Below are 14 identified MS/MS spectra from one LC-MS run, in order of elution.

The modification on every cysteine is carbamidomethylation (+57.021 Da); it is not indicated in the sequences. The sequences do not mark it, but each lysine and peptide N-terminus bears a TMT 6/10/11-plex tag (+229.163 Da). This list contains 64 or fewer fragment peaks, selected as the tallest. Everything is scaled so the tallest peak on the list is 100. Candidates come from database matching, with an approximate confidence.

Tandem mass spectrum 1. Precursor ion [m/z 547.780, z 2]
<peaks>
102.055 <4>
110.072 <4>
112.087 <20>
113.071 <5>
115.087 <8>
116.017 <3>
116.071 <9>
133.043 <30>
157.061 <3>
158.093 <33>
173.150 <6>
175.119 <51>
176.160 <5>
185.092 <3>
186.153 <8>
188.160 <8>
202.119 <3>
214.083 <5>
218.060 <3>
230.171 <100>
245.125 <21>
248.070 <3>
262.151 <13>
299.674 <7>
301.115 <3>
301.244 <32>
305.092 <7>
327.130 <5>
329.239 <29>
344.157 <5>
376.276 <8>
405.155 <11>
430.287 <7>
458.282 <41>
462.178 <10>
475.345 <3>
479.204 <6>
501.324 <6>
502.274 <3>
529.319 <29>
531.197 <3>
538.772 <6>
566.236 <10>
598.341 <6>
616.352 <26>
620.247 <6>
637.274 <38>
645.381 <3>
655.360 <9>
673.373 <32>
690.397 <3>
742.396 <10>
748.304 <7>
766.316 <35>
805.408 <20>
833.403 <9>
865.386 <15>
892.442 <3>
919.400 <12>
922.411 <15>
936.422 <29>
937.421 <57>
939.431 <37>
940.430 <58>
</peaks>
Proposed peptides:
1. VEASGCSR, probability 99%
Formula: C40[13C]4H76N13[15N]O16S; Theoretical neutral mass: 1093.5389 Da; Source protein: Obscurin (Obscn, A2AAJ9)
Fragment annotation: {"102.055": "E immonium", "112.087": "R-NH3 immonium", "133.043": "C(cam) immonium", "158.093": "y1-NH3", "175.119": "y1", "218.060": "int GC", "230.171": "tag ion", "245.125": "y2-NH3", "248.070": "int CS", "262.151": "y2", "301.244": "a1", "305.092": "int SGC", "329.239": "b1", "405.155": "y3-NH3", "430.287": "a2", "458.282": "b2", "462.178": "y4-NH3", "479.204": "y4", "501.324": "a3", "529.319": "b3", "538.772": "p-H2O^2", "566.236": "y5", "598.341": "b4-H2O", "616.352": "b4", "620.247": "y6-NH3", "637.274": "y6", "645.381": "a5", "655.360": "b5-H2O", "673.373": "b5", "748.304": "y7-H2O", "766.316": "y7", "805.408": "a6", "833.403": "b6"}

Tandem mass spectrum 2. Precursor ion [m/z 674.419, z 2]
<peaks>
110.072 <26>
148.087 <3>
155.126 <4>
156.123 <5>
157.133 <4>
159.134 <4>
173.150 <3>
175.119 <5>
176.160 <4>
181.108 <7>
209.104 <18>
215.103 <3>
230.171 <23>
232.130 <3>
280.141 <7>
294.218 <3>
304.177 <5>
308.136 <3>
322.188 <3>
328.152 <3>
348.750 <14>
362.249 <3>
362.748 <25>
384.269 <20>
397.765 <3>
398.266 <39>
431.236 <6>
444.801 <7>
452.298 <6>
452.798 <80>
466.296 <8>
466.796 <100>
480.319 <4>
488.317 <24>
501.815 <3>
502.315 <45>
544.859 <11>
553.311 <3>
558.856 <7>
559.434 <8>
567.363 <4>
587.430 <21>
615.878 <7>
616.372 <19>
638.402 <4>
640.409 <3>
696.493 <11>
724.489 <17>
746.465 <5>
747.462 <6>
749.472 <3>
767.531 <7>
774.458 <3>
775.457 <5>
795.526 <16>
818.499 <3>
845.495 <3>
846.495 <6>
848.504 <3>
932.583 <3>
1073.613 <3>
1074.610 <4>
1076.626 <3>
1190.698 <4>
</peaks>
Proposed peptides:
1. KHAHAINV, probability 98%
Formula: C55[13C]8H104N16[15N]2O14; Theoretical neutral mass: 1346.8188 Da; Source protein: LIM domain-binding protein 3 (Ldb3, Q9JKS4)
Fragment annotation: {"110.072": "H immonium", "215.103": "y2-NH3", "230.171": "tag ion", "232.130": "y2", "280.141": "int AHA", "322.188": "int HAI", "466.796": "b4^2", "502.315": "b5^2", "553.311": "y5", "558.856": "b6^2", "559.434": "a1", "587.430": "b1", "615.878": "b7^2", "696.493": "a2", "724.489": "b2", "767.531": "a3", "795.526": "b3", "932.583": "b4"}

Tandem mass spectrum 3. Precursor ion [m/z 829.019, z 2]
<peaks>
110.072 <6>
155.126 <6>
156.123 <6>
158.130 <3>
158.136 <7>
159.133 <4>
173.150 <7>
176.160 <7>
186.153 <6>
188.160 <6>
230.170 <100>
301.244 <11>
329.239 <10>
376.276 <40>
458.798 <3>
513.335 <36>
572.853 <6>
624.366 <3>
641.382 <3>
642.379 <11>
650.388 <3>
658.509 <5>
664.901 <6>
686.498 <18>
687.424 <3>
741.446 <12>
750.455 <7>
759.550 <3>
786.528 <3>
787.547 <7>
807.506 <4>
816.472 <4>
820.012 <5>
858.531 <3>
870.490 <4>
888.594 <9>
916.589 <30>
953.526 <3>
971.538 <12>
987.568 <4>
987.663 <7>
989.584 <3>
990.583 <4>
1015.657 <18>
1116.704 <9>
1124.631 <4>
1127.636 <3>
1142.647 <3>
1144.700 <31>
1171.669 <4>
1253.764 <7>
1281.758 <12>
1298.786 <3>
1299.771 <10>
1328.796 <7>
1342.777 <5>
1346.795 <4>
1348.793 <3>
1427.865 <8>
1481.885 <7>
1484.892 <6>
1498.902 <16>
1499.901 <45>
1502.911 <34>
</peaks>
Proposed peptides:
1. VKTEVEHK, probability 99%
Formula: C66[13C]12H132N15[15N]3O20; Theoretical neutral mass: 1656.0179 Da; Source protein: Titin (Ttn, A2ASS6)
Fragment annotation: {"110.072": "H immonium", "230.170": "tag ion", "301.244": "a1", "329.239": "b1", "376.276": "y1", "458.798": "b4^2", "513.335": "y2", "572.853": "b6^2", "624.366": "y3-H2O", "641.382": "b7^2", "642.379": "y3", "664.901": "y7^2", "686.498": "b2", "687.424": "int KTEV", "741.446": "y4", "759.550": "a3", "787.547": "b3", "820.012": "p-H2O^2", "870.490": "y5", "888.594": "a4", "916.589": "b4", "953.526": "y6-H2O", "971.538": "y6", "987.663": "a5", "1015.657": "b5", "1116.704": "a6", "1144.700": "b6", "1253.764": "a7", "1281.758": "b7", "1328.796": "y7"}

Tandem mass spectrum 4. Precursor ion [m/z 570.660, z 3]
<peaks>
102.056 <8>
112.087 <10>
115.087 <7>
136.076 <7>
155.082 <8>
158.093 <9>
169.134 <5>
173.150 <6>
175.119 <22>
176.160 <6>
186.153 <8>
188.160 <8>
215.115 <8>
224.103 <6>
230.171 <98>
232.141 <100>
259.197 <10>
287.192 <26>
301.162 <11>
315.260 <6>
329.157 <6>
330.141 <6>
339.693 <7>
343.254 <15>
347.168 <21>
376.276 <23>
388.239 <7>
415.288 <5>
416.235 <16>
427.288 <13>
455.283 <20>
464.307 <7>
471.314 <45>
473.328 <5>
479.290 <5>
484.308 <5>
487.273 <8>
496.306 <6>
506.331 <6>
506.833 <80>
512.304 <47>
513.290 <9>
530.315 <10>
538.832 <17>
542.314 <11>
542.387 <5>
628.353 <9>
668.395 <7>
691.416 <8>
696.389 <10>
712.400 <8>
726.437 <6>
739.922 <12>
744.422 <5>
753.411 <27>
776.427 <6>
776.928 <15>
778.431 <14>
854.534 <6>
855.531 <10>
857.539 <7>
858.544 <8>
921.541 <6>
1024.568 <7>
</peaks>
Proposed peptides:
1. GPAGPSGPVGKDGR, probability 90%
Formula: C68[13C]8H126N20[15N]2O22; Theoretical neutral mass: 1708.9626 Da; Source protein: Collagen alpha-2(I) chain (Col1a2, Q01149)
Fragment annotation: {"112.087": "R-NH3 immonium", "158.093": "y1-NH3", "175.119": "y1", "215.115": "y2-NH3", "230.171": "tag ion", "232.141": "y2", "259.197": "a1", "287.192": "b1", "329.157": "y3-H2O", "330.141": "y3-NH3", "347.168": "y3", "427.288": "a3", "455.283": "b3", "479.290": "y7^2", "484.308": "a4", "512.304": "b4", "530.315": "int GKD", "542.314": "y9-H2O^2", "628.353": "y11^2", "668.395": "a6", "696.389": "b6", "712.400": "y13^2", "726.437": "int PVGKD", "739.922": "b12^2", "744.422": "y5-NH3", "753.411": "b7"}

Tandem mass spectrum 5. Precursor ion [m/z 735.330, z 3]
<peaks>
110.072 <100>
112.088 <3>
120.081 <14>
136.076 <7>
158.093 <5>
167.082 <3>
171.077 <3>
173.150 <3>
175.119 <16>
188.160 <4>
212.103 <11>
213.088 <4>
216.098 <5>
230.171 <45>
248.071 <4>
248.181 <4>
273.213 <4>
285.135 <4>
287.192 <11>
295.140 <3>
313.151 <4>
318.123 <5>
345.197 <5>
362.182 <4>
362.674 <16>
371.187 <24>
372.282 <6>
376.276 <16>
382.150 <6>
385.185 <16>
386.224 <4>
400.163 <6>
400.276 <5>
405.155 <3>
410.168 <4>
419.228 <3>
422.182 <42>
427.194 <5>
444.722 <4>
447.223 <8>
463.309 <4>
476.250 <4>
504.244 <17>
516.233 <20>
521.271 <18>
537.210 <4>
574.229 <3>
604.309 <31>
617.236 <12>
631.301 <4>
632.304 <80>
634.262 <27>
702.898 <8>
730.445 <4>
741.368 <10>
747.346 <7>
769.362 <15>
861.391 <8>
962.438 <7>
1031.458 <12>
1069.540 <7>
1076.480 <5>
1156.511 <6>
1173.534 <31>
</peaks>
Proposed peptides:
1. GCGQHFDPNTNLPDSCR, probability 90%
Formula: C87[13C]4H139N28[15N]O31S2; Theoretical neutral mass: 2202.9738 Da; Source protein: Integrin beta-1-binding protein 2 (Itgb1bp2, Q9R000)
Fragment annotation: {"110.072": "H immonium", "112.088": "R-NH3 immonium", "120.081": "F immonium", "158.093": "y1-NH3", "175.119": "y1", "212.103": "int PN", "213.088": "int DP", "216.098": "int NT", "230.171": "tag ion", "248.071": "int SC", "285.135": "int HF", "287.192": "b1", "295.140": "int PNT-H2O", "313.151": "int PNT", "318.123": "y2-NH3", "385.185": "b5^2", "400.163": "int HFD", "405.155": "y3-NH3", "419.228": "a2", "422.182": "y3", "427.194": "int PNTN", "447.223": "b2", "476.250": "a3", "504.244": "b3", "516.233": "b7^2", "537.210": "y4", "604.309": "a4", "617.236": "y5-NH3", "632.304": "b4", "634.262": "y5", "741.368": "a5", "747.346": "y6", "769.362": "b5", "861.391": "y7", "962.438": "y8", "1031.458": "b7", "1076.480": "y9", "1156.511": "y10-NH3", "1173.534": "y10"}

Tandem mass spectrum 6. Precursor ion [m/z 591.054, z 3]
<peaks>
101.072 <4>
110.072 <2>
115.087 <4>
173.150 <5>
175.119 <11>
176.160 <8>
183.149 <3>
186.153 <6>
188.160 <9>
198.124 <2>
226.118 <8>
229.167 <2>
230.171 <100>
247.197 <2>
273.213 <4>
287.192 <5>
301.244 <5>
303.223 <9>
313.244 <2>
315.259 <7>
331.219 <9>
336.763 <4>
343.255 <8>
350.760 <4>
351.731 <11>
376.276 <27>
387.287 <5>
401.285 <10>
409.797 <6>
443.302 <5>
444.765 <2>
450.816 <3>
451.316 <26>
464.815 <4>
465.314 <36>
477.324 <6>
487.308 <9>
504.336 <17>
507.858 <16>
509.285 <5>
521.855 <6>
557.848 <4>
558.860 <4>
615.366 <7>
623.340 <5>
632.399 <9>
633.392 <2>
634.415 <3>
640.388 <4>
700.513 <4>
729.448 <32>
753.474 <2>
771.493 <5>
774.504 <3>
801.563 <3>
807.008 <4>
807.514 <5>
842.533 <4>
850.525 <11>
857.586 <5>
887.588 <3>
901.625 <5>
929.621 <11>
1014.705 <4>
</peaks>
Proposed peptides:
1. LKTQLPQQK, probability 99%
Formula: C72[13C]12H146N17[15N]3O20; Theoretical neutral mass: 1770.1336 Da; Source protein: Tripartite motif-containing protein 72 (Trim72, Q1XH17)
Fragment annotation: {"101.072": "Q immonium", "230.171": "tag ion", "315.259": "a1", "343.255": "b1", "350.760": "b2^2", "376.276": "y1", "401.285": "b3^2", "465.314": "b4^2", "487.308": "y2-NH3", "504.336": "y2", "521.855": "b5^2", "615.366": "y3-NH3", "632.399": "y3", "634.415": "b7^2", "700.513": "b2", "729.448": "y4", "801.563": "b3", "842.533": "y5", "901.625": "a4", "929.621": "b4"}

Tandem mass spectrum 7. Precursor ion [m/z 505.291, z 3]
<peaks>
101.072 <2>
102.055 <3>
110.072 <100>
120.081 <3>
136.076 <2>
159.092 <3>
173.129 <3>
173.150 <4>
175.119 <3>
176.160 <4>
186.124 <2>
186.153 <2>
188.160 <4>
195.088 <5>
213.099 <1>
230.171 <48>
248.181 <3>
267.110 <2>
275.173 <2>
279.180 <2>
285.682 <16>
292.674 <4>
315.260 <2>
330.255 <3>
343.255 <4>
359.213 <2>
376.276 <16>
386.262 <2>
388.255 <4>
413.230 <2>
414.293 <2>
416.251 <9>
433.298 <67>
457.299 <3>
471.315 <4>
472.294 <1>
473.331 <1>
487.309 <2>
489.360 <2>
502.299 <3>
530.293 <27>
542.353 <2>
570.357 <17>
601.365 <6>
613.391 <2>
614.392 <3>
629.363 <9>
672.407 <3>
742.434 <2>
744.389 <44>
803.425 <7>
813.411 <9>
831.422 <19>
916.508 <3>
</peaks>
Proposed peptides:
1. WNVDSIHGK, probability 99%
Formula: C63[13C]8H110N16[15N]2O18; Theoretical neutral mass: 1512.8455 Da; Source protein: Beta-parvin (Parvb, Q9ES46)
Fragment annotation: {"110.072": "H immonium", "159.092": "W immonium", "195.088": "int HG", "230.171": "tag ion", "285.682": "y3^2", "376.276": "y1", "388.255": "a1", "416.251": "b1", "433.298": "y2", "502.299": "a2", "530.293": "b2", "570.357": "y3", "601.365": "a3", "629.363": "b3", "744.389": "b4", "803.425": "a5", "813.411": "b5-H2O", "831.422": "b5"}

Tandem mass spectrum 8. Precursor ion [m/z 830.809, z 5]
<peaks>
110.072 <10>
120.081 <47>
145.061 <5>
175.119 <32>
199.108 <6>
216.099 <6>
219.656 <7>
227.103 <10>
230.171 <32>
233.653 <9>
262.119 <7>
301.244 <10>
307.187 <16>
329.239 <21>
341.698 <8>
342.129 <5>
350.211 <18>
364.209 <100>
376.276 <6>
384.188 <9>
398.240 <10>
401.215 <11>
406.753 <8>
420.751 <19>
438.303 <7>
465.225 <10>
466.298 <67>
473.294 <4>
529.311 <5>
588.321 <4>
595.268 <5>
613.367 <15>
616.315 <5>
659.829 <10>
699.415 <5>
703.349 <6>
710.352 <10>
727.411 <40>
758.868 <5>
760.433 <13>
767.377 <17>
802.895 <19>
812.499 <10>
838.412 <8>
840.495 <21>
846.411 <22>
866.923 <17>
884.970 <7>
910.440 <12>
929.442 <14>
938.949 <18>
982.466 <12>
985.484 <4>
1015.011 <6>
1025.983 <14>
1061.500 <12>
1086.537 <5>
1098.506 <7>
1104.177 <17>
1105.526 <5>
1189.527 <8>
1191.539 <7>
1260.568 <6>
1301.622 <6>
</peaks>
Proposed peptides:
1. VHFNLPEDDKDMEASSGSGAANTSQTRPNSFPER, probability 99%
Formula: C169[13C]8H275N49[15N]2O62S; Theoretical neutral mass: 4148.9863 Da; Source protein: Myopalladin (Mypn, Q5DTJ9)
Fragment annotation: {"110.072": "H immonium", "120.081": "F immonium", "145.061": "int SG", "175.119": "y1", "199.108": "int PE-CO", "216.099": "int NT", "227.103": "int PE", "230.171": "tag ion", "233.653": "b2^2", "262.119": "int FN", "301.244": "a1", "307.187": "b3^2", "329.239": "b1", "342.129": "int PED", "364.209": "b4^2", "384.188": "y3-NH3", "401.215": "y3", "420.751": "b5^2", "438.303": "a2", "466.298": "b2", "473.294": "int DK", "588.321": "int DDK", "613.367": "b3", "616.315": "y10^2", "659.829": "y11^2", "699.415": "a4", "703.349": "int DDKD", "710.352": "y12^2", "727.411": "b4", "758.868": "y13-NH3^2", "767.377": "y13^2", "802.895": "y14^2", "812.499": "a5", "838.412": "y15^2", "840.495": "b5", "846.411": "y7", "866.923": "y16^2", "884.970": "b11^2", "910.440": "y17^2", "929.442": "int PEDDKD", "938.949": "y18^2", "982.466": "y19^2", "985.484": "y8-NH3", "1015.011": "b13^2", "1025.983": "y20^2", "1061.500": "y21^2", "1086.537": "y9-NH3", "1104.177": "y29^3", "1191.539": "y23^2", "1301.622": "y11-NH3"}

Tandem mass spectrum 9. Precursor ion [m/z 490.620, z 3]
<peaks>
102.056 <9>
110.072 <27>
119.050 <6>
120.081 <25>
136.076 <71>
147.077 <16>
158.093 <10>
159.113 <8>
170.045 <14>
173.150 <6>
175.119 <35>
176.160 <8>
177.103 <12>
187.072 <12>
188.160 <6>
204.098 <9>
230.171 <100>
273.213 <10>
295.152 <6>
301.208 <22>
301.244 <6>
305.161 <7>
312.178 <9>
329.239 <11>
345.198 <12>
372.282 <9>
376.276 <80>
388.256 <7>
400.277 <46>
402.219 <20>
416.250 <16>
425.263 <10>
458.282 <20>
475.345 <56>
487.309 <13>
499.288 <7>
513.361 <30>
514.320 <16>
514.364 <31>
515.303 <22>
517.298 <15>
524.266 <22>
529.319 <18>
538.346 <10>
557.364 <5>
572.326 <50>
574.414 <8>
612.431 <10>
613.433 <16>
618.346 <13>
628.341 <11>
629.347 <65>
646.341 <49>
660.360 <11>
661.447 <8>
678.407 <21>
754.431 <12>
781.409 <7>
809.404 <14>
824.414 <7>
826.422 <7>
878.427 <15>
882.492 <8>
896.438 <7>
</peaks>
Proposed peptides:
1. WTEYSVVK, probability 99%
Formula: C64[13C]8H110N12[15N]2O18; Theoretical neutral mass: 1468.8332 Da; Source protein: Titin (Ttn, A2ASS6)
Fragment annotation: {"102.056": "E immonium", "136.076": "Y immonium", "230.171": "tag ion", "376.276": "y1", "388.256": "a1", "416.250": "b1", "475.345": "y2", "499.288": "b2-H2O", "517.298": "b2", "574.414": "y3", "618.346": "a3", "646.341": "b3", "661.447": "y4", "781.409": "a4", "809.404": "b4", "878.427": "b5-H2O", "896.438": "b5"}

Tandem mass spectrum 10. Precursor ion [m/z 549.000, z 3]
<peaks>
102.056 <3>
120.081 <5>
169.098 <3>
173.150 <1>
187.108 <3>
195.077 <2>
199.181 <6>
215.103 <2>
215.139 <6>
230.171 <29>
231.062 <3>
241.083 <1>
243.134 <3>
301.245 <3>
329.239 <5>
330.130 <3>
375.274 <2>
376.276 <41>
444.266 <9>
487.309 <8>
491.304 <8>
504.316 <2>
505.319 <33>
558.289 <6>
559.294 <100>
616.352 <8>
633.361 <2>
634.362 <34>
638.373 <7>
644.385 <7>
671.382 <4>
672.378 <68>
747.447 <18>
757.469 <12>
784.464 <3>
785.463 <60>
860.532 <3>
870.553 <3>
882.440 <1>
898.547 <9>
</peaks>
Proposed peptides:
1. VDDLLIIEEK, probability 99%
Formula: C69[13C]8H131N13[15N]2O23; Theoretical neutral mass: 1643.9751 Da; Source protein: Cytoplasmic dynein 1 heavy chain 1 (Dync1h1, Q9JHU4)
Fragment annotation: {"102.056": "E immonium", "215.139": "int IE-CO", "230.171": "tag ion", "231.062": "int DD", "243.134": "int IE", "301.245": "a1", "329.239": "b1", "376.276": "y1", "444.266": "b2", "487.309": "y6^2", "505.319": "y2", "559.294": "b3", "616.352": "y3-H2O", "634.362": "y3", "644.385": "a4", "672.378": "b4", "747.447": "y4", "757.469": "a5", "785.463": "b5", "860.532": "y5", "870.553": "a6", "898.547": "b6"}

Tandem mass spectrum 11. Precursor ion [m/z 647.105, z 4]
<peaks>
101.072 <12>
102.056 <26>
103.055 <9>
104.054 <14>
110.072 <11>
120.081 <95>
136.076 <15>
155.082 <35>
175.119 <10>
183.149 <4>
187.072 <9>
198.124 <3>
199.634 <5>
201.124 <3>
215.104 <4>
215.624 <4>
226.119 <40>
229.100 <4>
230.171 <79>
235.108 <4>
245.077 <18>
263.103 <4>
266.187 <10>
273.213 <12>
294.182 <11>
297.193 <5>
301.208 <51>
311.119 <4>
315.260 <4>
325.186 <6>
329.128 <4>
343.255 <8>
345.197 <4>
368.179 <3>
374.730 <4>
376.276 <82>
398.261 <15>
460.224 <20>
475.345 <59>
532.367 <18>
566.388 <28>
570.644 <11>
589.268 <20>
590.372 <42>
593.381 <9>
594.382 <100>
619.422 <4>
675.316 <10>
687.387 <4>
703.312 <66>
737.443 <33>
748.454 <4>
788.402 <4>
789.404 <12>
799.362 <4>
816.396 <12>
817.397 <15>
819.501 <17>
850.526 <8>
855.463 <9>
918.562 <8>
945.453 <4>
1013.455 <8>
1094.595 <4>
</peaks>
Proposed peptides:
1. APPVPGAVSGGSGEVDELFDVK, probability 99%
Formula: C110[13C]8H187N25[15N]2O37; Theoretical neutral mass: 2584.3790 Da; Source protein: Coatomer subunit epsilon (Cope, O89079)
Fragment annotation: {"102.056": "E immonium", "120.081": "F immonium", "155.082": "int PG", "187.072": "int GE", "215.104": "int VD", "226.119": "int PGA", "230.171": "tag ion", "235.108": "int FD-CO", "245.077": "int DE", "263.103": "int FD", "273.213": "a1", "294.182": "int PPV", "301.208": "b1", "325.186": "int VPGA", "376.276": "y1", "398.261": "b2", "475.345": "y2", "566.388": "a4", "590.372": "y3", "594.382": "b4", "737.443": "y4", "748.454": "b6", "819.501": "b7", "850.526": "y5", "918.562": "b8", "1094.595": "y7"}

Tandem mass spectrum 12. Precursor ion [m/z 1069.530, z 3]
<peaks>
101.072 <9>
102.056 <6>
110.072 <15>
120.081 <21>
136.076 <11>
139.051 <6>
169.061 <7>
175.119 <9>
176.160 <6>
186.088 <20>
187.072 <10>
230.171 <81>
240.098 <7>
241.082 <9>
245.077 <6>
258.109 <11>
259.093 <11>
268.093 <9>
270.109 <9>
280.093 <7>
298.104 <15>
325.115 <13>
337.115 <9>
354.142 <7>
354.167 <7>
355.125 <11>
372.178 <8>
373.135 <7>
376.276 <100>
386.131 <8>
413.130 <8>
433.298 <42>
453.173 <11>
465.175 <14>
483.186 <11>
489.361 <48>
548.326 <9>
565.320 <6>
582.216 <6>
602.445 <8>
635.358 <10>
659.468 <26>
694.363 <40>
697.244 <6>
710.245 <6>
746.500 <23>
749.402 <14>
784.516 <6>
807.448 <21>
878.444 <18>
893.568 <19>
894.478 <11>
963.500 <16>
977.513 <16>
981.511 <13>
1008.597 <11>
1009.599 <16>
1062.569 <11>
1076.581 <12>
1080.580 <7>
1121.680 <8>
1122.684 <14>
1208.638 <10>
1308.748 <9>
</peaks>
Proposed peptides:
1. STFEISSVQASDEGNYSVVVENSDGK, probability 99%
Formula: C131[13C]8H218N32[15N]2O52; Theoretical neutral mass: 3205.5668 Da; Source protein: Titin (Ttn, A2ASS6)
Fragment annotation: {"101.072": "Q immonium", "102.056": "E immonium", "120.081": "F immonium", "136.076": "Y immonium", "169.061": "int EG-H2O", "187.072": "int EG", "230.171": "tag ion", "245.077": "int DE", "376.276": "y1", "433.298": "y2", "548.326": "y3", "565.320": "b3", "635.358": "y4", "694.363": "b4", "749.402": "y5", "807.448": "b5", "878.444": "y6", "894.478": "b6", "963.500": "b7-H2O", "977.513": "y7", "981.511": "b7", "1062.569": "b8-H2O", "1076.581": "y8", "1080.580": "b8", "1208.638": "b9"}

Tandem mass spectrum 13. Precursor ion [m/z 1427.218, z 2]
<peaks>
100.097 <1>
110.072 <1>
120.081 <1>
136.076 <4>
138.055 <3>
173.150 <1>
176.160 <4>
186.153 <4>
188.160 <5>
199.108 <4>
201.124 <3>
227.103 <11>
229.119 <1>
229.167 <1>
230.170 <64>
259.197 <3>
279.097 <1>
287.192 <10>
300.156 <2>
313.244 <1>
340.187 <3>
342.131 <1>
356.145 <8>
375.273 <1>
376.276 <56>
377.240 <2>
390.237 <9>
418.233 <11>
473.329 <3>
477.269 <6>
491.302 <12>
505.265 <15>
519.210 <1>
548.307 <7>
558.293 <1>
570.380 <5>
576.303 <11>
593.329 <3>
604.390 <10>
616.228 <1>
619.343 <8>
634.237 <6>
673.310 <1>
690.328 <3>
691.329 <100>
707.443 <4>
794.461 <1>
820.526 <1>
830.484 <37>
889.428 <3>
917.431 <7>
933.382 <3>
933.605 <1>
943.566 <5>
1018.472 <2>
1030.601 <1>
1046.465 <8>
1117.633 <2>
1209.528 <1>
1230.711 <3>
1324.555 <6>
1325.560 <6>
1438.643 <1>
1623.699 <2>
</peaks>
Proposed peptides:
1. GMSADPEEYDLADLSSLPEIDK, probability 99%
Formula: C118[13C]8H199N25[15N]2O45S; Theoretical neutral mass: 2852.4043 Da; Source protein: NADPH--cytochrome P450 reductase (Por, P37040)
Fragment annotation: {"136.076": "Y immonium", "199.108": "int PE-CO", "201.124": "int LS", "227.103": "int PE", "229.119": "int DL", "230.170": "tag ion", "259.197": "a1", "279.097": "int YD", "287.192": "b1", "300.156": "int DLA", "340.187": "int LPE", "342.131": "int DPE", "356.145": "int PEE", "376.276": "y1", "390.237": "a2", "418.233": "b2", "477.269": "a3", "491.302": "y2", "505.265": "b3", "519.210": "int PEEY", "548.307": "a4", "558.293": "b4-H2O", "576.303": "b4", "604.390": "y3", "634.237": "int PEEYD", "691.329": "b5", "830.484": "y5", "889.428": "a7", "917.431": "b7", "943.566": "y6", "1018.472": "a8", "1030.601": "y7", "1046.465": "b8", "1117.633": "y8", "1209.528": "b9", "1230.711": "y9", "1324.555": "b10", "1325.560": "b10 M+1", "1623.699": "b13"}

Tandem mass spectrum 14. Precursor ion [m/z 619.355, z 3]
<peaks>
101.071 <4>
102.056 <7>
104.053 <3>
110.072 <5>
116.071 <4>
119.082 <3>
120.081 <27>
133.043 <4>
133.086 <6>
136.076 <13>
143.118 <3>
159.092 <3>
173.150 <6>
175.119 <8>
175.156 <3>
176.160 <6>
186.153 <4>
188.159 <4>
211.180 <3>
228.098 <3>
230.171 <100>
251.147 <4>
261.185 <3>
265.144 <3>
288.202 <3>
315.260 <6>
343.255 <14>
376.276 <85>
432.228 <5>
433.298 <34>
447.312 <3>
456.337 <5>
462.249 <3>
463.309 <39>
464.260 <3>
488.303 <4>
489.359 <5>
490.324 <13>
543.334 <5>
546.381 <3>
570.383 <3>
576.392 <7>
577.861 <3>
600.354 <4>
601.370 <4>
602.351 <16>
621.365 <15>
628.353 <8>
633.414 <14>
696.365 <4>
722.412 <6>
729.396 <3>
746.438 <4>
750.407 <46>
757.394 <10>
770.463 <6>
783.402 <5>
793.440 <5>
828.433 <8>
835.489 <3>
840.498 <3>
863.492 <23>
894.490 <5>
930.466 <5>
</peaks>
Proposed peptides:
1. LFMELVTCGLSK, probability 99%
Formula: C78[13C]8H144N16[15N]2O22S2; Theoretical neutral mass: 1855.0353 Da; Source protein: Small ribosomal subunit protein mS31 (Mrps31, Q61733)
Fragment annotation: {"102.056": "E immonium", "104.053": "M immonium", "120.081": "F immonium", "133.043": "C(cam) immonium", "230.171": "tag ion", "315.260": "a1", "343.255": "b1", "376.276": "y1", "463.309": "y2", "490.324": "b2", "576.392": "y3", "621.365": "b3", "633.414": "y4", "722.412": "a4", "750.407": "b4", "793.440": "y5", "863.492": "b5", "894.490": "y6"}

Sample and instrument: Sample species: Mus musculus. Recorded for this sample: material: skeletal muscle. enzyme=trypsin. The peptides were measured on Q Exactive HF.